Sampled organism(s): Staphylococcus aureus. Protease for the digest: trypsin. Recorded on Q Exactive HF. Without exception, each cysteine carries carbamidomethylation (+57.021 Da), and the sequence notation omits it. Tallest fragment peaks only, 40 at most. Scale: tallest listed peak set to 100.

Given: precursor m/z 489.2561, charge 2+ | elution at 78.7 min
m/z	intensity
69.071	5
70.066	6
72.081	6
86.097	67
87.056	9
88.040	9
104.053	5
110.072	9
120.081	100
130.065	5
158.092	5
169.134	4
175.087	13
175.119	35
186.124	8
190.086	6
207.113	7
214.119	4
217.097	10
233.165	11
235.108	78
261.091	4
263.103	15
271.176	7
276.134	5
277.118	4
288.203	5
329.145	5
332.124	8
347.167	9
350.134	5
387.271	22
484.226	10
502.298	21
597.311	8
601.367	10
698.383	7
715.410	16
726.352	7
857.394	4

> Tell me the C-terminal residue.
The residue is arginine (R).

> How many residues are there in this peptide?
Its length is 8 residues.

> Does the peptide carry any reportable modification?
None.

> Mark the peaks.
  72.08 immonium V
  86.10 immonium L/I
  87.06 immonium N
  88.04 a1
  120.08 immonium F
  158.09 y1-NH3
  175.12 y1
  186.12 internal NV-CO
  214.12 internal NV
  235.11 a2
  263.10 b2
  271.18 y2-NH3
  288.20 y2
  329.15 internal NVD
  387.27 y3
  502.30 y4
  601.37 y5
  698.38 y6-NH3
  715.41 y6

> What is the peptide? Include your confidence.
{"DFNVDVLR": "99%"}

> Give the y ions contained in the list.
y1, y2, y3, y4, y5 and y6.

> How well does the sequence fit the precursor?
Calc. m/z 489.2562, error -0.2 ppm.